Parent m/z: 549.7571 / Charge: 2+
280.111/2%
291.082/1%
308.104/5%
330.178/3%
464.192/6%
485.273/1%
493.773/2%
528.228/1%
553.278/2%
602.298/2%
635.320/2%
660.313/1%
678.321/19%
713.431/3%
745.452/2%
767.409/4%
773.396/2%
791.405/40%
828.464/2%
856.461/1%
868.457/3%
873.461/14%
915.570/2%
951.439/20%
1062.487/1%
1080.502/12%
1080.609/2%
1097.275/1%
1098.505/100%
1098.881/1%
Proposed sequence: FC[+57.0215]LK[+86.0368]C[+57.0215]ER (90%)
Mods: carbamidomethylation on C2, hydroxyisobutyrylation on K4 and carbamidomethylation on C5
Monoisotopic mass: 1097.4998 Da
Precursor error: -0.1 ppm
Share of listed intensity explained: 76%
Bond coverage: 4 of 6
Stretches of unproven order: C5-R7
Assigned peaks: 464.192 y3, 678.321 y4, 791.405 y5, 951.439 y6, 308.104 b2, 635.320 b4, 660.313 y4-H2O, 773.396 y5-H2O, 280.111 a2, 1098.505 precursor

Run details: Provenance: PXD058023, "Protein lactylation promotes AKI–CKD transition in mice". Species of origin: Mus musculus. The sample: material: kidney. Digested with trypsin. Mass spectrometer: timsTOF Pro. Where isotope peaks gave a fragment's charge, it was converted to its singly charged m/z.